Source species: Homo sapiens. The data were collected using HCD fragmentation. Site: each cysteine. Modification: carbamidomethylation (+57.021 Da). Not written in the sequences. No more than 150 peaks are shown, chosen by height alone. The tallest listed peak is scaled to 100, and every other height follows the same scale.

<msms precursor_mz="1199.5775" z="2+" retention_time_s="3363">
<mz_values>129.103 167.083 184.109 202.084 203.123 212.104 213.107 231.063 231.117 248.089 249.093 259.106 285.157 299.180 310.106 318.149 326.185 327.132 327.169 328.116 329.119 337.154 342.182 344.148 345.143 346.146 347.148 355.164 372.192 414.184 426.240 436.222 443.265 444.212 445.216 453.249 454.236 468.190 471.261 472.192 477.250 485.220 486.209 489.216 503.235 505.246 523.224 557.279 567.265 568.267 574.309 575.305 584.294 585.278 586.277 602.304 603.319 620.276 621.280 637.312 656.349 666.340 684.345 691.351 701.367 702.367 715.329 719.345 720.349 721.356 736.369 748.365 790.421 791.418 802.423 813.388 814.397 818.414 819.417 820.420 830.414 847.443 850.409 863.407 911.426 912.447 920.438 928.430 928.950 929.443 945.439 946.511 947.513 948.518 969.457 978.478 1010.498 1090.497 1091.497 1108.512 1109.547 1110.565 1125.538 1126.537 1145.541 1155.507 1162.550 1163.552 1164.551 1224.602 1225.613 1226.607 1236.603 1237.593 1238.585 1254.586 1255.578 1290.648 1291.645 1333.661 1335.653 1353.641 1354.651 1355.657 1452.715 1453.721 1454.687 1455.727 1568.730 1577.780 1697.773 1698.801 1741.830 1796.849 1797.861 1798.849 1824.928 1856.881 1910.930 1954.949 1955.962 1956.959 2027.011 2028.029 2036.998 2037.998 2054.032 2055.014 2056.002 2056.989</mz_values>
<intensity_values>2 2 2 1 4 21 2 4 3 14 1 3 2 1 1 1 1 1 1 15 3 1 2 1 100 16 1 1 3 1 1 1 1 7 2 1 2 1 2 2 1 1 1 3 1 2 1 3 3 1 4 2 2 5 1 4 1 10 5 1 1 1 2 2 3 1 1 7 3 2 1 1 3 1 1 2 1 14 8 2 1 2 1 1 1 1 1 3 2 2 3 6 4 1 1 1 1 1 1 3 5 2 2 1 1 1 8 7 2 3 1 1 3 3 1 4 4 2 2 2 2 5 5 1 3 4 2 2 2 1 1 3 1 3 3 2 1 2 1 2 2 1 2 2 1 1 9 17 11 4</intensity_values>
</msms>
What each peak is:
248.09 y2 +ND
345.14 y3 +P
444.21 y4 +V
1162.55 y10
1290.65 y11 +K
1453.72 y12 +Y
1568.73 y13 +D
1697.77 y14 +E
1796.85 y15 +V
231.12 b2 +MV
318.15 b3 +S
489.22 b5 +NG
602.30 b6 +I
701.37 b7 +V
830.41 b8 +E
945.44 b9 +D
1108.51 b10 +Y
1236.60 b11 +K
1333.66 b12 +P
1577.78 b14 +PF
928.43 b16++ +YD
1954.95 b17 +V
2054.03 b18 +V
231.06 y2-NH3
327.13 y3-H2O
328.12 y3-NH3
1145.54 y10-NH3
637.31 y11-NH3++
1125.54 y20-NH3++
414.18 b4-H2O
472.19 b5-NH3
584.29 b6-H2O
585.28 b6-NH3
684.35 b7-NH3
813.39 b8-NH3
1090.50 b10-H2O
1091.50 b10-NH3
969.46 b17-NH3++
2037.00 b18-NH3
203.12 a2
574.31 a6
802.42 a8
184.11 internal-PN-CO
202.08 internal-SN
212.10 internal-PN
259.11 internal-SNG
285.16 internal-NGI
342.18 internal-PPF
344.15 internal-VED
372.19 internal-SNGI
505.25 internal-PPFY
523.22 internal-PFYD
620.28 internal-PPFYD
719.35 internal-PPFYDV
721.36 internal-PFYDVV
213.11 internal-PN isotope
249.09 y2 isotope
329.12 y3-NH3 isotope
346.15 y3 isotope
347.15 y3 2nd isotope
445.22 y4 isotope
586.28 b6-NH3 isotope
621.28 internal-PPFYD isotope
702.37 b7 isotope
720.35 internal-PPFYDV isotope
814.40 b8-NH3 isotope
1163.55 y10 isotope
1164.55 y10 2nd isotope
1291.65 y11 isotope
1797.86 y15 isotope
1955.96 b17 isotope
1956.96 b17 2nd isotope
2038.00 b18-NH3 isotope
Putative IDs:
1. MVSNGIVEDYKPPFYDVVPND, 99%
Elemental formula: C109H160N24O35S | Bonds covered: 15 of 20 | Protein's organism: Homo sapiens